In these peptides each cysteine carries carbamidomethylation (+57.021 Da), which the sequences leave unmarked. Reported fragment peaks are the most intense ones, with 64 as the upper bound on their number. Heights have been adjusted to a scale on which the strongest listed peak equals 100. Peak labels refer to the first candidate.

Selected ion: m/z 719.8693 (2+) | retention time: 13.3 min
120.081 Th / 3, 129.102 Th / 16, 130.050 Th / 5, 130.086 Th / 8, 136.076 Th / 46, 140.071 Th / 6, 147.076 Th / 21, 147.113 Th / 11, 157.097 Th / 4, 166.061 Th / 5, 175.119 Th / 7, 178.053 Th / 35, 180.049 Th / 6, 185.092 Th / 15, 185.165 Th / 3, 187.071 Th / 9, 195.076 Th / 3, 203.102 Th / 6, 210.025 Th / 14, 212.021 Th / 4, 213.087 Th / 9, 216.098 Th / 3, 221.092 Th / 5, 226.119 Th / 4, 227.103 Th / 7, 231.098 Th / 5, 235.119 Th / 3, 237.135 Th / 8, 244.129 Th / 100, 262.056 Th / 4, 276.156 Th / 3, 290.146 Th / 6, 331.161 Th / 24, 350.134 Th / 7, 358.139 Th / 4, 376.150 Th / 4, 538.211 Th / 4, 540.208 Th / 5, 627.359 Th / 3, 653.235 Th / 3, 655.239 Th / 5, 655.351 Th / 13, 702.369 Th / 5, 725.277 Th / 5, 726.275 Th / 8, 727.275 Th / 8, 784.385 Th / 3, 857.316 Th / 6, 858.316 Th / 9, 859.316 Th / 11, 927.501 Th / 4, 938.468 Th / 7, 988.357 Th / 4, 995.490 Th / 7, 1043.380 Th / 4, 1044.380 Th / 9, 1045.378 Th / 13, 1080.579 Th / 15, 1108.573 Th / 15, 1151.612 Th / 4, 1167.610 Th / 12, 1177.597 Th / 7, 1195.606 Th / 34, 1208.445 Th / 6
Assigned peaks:
147.076	y1+
244.129	y2+
331.161	y3+
784.385	y8+
655.351	b7+
938.468	b10+
995.490	b11+
1108.573	b12+
1195.606	b13+
130.050	y1-NH3+
226.119	y2-H2O+
227.103	y2-NH3+
1177.597	b13-H2O+
627.359	a7+
1080.579	a12+
1167.610	a13+
216.098	internal ASG
Possible identities:
#1 RVASGPSPGEGISPQ: fairly confident, 90%
Mods: none | Formula: C60H99N19O22 | Calculated monoisotopic mass: 1437.7212 Da | Error: +2.0 ppm | Matched intensity: 43% | Bond coverage: 6 of 14 | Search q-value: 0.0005 | Species: Homo sapiens | Neutral mass: 1437.724 Da | Peptide ends: one end was not made by the enzyme

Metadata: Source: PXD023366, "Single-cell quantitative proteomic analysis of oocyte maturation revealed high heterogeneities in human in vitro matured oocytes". Sample origin: Homo sapiens. Recorded for this sample: material: oocyte (single cell); time: metaphase II; treatment: in vitro maturation. Proteins were proteolysed with trypsin. Fragmentation was carried out by HCD, with Q Exactive HF as the instrument.